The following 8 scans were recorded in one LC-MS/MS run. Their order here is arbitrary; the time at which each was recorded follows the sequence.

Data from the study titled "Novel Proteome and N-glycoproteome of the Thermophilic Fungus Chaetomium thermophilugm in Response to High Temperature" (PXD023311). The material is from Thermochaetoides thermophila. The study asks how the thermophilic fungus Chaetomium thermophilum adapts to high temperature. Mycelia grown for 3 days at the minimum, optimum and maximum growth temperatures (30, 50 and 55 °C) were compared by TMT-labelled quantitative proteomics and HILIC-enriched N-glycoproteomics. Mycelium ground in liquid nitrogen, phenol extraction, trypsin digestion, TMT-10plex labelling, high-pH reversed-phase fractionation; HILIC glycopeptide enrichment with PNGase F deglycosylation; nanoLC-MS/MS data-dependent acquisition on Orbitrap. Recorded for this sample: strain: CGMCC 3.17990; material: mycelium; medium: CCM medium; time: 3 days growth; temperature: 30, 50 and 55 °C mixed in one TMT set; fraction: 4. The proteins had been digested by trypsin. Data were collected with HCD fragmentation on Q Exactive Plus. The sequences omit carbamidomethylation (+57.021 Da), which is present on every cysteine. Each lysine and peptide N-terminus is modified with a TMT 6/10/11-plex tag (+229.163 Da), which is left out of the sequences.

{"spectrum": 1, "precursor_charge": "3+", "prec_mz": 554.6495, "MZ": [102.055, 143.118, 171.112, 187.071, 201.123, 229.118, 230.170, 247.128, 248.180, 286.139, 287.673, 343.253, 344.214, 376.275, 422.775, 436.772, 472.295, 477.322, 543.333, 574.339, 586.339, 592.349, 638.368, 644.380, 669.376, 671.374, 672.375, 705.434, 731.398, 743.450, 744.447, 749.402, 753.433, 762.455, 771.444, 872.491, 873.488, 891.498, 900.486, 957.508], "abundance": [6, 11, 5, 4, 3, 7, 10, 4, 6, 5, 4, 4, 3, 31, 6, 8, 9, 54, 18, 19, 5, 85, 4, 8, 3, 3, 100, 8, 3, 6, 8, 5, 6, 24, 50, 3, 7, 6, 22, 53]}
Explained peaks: 376.275 -> y1 +K; 477.322 -> y2 +T; 592.349 -> y3 +D; 705.434 -> y4 +L; 762.455 -> y5 +G; 891.498 -> y6 +E; 343.253 -> b1 +L; 472.295 -> b2 +E; 543.333 -> b3 +A; 672.375 -> b4 +E; 771.444 -> b5 +V; 900.486 -> b6 +E; 957.508 -> b7 +G; 574.339 -> y3-H2O; 287.673 -> y3-H2O++; 344.214 -> y4-H2O++; 744.447 -> y5-H2O; 873.488 -> y6-H2O; 753.433 -> b5-H2O; 644.380 -> a4; 743.450 -> a5; 872.491 -> a6; 143.118 -> internal GL-CO; 171.112 -> internal GL; 187.071 -> internal EG; 201.123 -> internal EV-CO; 229.118 -> internal EV; 286.139 -> internal VEG; 102.055 -> immonium E; 230.170 -> tag ion
Possible sequences:
1. LEAEVEGLDTK	99%
Eluted at 24.8 min

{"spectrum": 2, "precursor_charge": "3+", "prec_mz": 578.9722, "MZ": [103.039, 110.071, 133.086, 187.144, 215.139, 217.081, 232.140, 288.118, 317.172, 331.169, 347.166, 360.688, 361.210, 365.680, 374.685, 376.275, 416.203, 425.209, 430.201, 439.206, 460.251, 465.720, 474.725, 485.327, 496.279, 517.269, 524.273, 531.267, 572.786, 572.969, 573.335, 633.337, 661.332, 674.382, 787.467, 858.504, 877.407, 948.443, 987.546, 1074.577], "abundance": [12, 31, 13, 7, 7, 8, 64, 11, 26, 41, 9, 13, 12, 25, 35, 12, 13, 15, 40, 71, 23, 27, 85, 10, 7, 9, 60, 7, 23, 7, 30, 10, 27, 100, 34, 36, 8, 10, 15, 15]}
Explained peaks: 232.140 -> y2 +GR; 347.166 -> y3 +D; 460.251 -> y4 +L; 573.335 -> y5 +L; 674.382 -> y6 +T; 787.467 -> y7 +I; 858.504 -> y8 +A; 987.546 -> y9 +E; 1074.577 -> y10 +S; 361.210 -> b1 +M; 524.273 -> b2 +Y; 661.332 -> b3 +H; 331.169 -> b3++; 374.685 -> b4++ +S; 877.407 -> b5 +E; 439.206 -> b5++; 948.443 -> b6 +A; 474.725 -> b6++; 531.267 -> b7++ +I; 365.680 -> b4-H2O++; 430.201 -> b5-H2O++; 465.720 -> b6-H2O++; 572.786 -> b8-H2O++; 496.279 -> a2; 633.337 -> a3; 572.969 -> precursor-H2O+++; 187.144 -> internal IT-CO; 215.139 -> internal IT; 217.081 -> internal SE; 288.118 -> internal SEA; 110.071 -> immonium H
Possible sequences:
1. MYHSEAITLLDGR	99%
Eluted at 22.5 min

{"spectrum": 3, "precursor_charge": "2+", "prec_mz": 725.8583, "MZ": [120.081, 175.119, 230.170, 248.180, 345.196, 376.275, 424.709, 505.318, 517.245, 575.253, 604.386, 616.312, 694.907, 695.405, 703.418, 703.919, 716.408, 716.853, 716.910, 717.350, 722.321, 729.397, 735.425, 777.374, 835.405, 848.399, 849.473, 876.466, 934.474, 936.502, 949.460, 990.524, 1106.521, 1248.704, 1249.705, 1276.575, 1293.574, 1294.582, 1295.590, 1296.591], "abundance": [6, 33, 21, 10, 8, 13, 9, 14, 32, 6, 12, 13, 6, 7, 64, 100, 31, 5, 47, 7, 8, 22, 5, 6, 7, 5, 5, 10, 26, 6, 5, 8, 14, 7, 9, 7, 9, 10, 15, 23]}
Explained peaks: 175.119 -> y1 +R; 575.253 -> y6; 722.321 -> y7 +F; 835.405 -> y8 +L; 934.474 -> y9 +V; 1106.521 -> y11 +GD; 345.196 -> b1 +D; 517.245 -> b3 +GD; 616.312 -> b4 +V; 729.397 -> b5 +L; 876.466 -> b6 +F; 716.853 -> precursor-H2O++; 717.350 -> precursor-NH3++; 120.081 -> immonium F; 230.170 -> tag ion
Possible sequences:
1. DGDVLFGGGNDR	99%
Eluted at 20.2 min

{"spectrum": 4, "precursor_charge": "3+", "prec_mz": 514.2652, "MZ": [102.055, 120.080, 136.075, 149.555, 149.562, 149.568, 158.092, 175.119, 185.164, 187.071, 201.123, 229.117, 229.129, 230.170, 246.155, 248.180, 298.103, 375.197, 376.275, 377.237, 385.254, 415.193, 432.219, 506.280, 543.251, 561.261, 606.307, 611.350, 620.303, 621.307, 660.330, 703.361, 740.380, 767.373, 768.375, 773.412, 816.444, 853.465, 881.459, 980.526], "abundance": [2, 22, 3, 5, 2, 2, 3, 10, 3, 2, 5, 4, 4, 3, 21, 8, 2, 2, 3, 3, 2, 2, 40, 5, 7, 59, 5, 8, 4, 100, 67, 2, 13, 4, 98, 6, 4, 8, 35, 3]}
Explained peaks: 175.119 -> y1 +R; 246.155 -> y2 +A; 375.197 -> y3 +E; 432.219 -> y4 +G; 561.261 -> y5 +E; 660.330 -> y6 +V; 773.412 -> y7 +I; 377.237 -> b1 +F; 506.280 -> b2 +E; 621.307 -> b3 +D; 768.375 -> b4 +F; 881.459 -> b5 +I; 980.526 -> b6 +V; 158.092 -> y1-NH3; 229.129 -> y2-NH3; 415.193 -> y4-NH3; 543.251 -> y5-H2O; 740.380 -> a4; 853.465 -> a5; 187.071 -> internal EG; 201.123 -> internal VE-CO; 229.117 -> internal VE; 102.055 -> immonium E; 120.080 -> immonium F; 230.170 -> tag ion
Possible sequences:
1. FEDFIVEGEAR	99%
Eluted at 28.6 min

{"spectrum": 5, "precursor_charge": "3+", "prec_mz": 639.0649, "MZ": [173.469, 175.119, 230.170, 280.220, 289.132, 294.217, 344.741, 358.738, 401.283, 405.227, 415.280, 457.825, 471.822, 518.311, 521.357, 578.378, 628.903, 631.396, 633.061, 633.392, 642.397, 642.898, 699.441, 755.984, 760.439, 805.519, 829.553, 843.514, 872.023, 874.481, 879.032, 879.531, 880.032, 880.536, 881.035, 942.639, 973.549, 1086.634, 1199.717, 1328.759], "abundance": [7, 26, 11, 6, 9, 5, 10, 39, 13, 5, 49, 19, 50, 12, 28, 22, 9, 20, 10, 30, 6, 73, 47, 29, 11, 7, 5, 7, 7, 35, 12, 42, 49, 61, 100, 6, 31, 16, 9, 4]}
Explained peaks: 175.119 -> y1 +R; 405.227 -> y3 +VM; 518.311 -> y4 +L; 631.396 -> y5 +I; 760.439 -> y6 +E; 874.481 -> y7 +N; 973.549 -> y8 +V; 1086.634 -> y9 +I; 1199.717 -> y10 +L; 1328.759 -> y11 +E; 294.217 -> b1++ +K; 358.738 -> b2++ +E; 829.553 -> b3 +L; 415.280 -> b3++; 942.639 -> b4 +I; 471.822 -> b4++; 521.357 -> b5++ +V; 578.378 -> b6++ +N; 642.898 -> b7++ +E; 699.441 -> b8++ +I; 755.984 -> b9++ +L; 805.519 -> b10++ +V; 289.132 -> y2-NH3; 633.061 -> precursor-H2O+++; 633.392 -> precursor-NH3+++; 230.170 -> tag ion
Possible sequences:
1. KELIVNEILVMR	99%
Eluted at 30.7 min

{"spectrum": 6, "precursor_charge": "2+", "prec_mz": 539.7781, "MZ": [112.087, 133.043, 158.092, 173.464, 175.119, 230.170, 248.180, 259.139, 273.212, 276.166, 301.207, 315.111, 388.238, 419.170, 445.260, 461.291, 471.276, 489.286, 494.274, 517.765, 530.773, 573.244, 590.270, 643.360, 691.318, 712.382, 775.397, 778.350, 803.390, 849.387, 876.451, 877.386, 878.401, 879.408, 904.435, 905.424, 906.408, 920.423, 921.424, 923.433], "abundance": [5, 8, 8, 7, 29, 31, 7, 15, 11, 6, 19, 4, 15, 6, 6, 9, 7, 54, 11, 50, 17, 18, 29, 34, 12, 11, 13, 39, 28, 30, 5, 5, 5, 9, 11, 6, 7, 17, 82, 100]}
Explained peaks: 175.119 -> y1 +R; 276.166 -> y2 +T; 590.270 -> y5 +PGC; 691.318 -> y6 +T; 778.350 -> y7 +S; 301.207 -> b1 +A; 388.238 -> b2 +S; 489.286 -> b3 +T; 643.360 -> b5 +PG; 803.390 -> b6 +C; 904.435 -> b7 +T; 158.092 -> y1-NH3; 259.139 -> y2-NH3; 419.170 -> y3-NH3; 573.244 -> y5-NH3; 471.276 -> b3-H2O; 273.212 -> a1; 461.291 -> a3; 775.397 -> a6; 530.773 -> precursor-H2O++; 315.111 -> internal PGC; 112.087 -> immonium R-NH3; 133.043 -> immonium C(cam); 230.170 -> tag ion
Possible sequences:
1. ASTPGCTR	99%
Eluted at 6.3 min

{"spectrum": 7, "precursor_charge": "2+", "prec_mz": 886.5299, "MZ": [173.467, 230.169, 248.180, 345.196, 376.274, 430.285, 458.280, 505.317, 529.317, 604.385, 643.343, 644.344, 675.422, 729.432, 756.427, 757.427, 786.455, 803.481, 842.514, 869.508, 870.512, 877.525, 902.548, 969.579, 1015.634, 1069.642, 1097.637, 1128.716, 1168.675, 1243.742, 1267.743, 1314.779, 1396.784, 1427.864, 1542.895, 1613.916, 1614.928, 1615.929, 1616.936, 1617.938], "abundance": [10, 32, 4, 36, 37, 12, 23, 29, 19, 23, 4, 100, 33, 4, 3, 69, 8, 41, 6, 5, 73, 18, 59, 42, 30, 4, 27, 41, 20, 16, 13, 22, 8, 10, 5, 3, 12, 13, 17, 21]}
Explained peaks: 376.274 -> y1 +K; 505.317 -> y2 +E; 604.385 -> y3 +V; 675.422 -> y4 +A; 803.481 -> y5 +Q; 902.548 -> y6 +V; 1015.634 -> y7 +I; 1128.716 -> y8 +L; 1243.742 -> y9 +D; 1314.779 -> y10 +A; 1427.864 -> y11 +I; 345.196 -> b1 +D; 458.280 -> b2 +I; 529.317 -> b3 +A; 644.344 -> b4 +D; 757.427 -> b5 +L; 870.512 -> b6 +I; 969.579 -> b7 +V; 1097.637 -> b8 +Q; 1168.675 -> b9 +A; 1267.743 -> b10 +V; 1396.784 -> b11 +E; 786.455 -> y5-NH3; 430.285 -> a2; 729.432 -> a5; 842.514 -> a6; 1069.642 -> a8; 877.525 -> precursor-H2O++; 230.169 -> tag ion
Possible sequences:
1. DIADLIVQAVEK	99%
Eluted at 36.0 min

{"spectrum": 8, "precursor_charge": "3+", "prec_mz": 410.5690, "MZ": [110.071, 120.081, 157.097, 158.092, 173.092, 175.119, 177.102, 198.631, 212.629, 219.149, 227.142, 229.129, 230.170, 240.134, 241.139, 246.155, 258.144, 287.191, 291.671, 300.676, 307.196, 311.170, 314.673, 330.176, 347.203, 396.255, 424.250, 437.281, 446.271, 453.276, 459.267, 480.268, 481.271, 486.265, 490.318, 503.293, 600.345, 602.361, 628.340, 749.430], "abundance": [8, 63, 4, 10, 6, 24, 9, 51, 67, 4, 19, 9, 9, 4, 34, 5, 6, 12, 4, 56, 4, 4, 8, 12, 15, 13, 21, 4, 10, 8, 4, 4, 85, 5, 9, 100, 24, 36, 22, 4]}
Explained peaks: 175.119 -> y1 +R; 246.155 -> y2 +A; 347.203 -> y3 +T; 446.271 -> y4 +V; 503.293 -> y5 +G; 602.361 -> y6 +V; 749.430 -> y7 +F; 287.191 -> b1 +G; 424.250 -> b2 +H; 212.629 -> b2++; 481.271 -> b3 +G; 241.139 -> b3++; 628.340 -> b4 +F; 314.673 -> b4++; 158.092 -> y1-NH3; 229.129 -> y2-NH3; 330.176 -> y3-NH3; 486.265 -> y5-NH3; 396.255 -> a2; 453.276 -> a3; 600.345 -> a4; 157.097 -> internal VG; 173.092 -> internal TA; 240.134 -> internal GVT-H2O; 258.144 -> internal GVT; 110.071 -> immonium H; 120.081 -> immonium F; 230.170 -> tag ion
Possible sequences:
1. GHGFVGVTAR	99%
Eluted at 11.2 min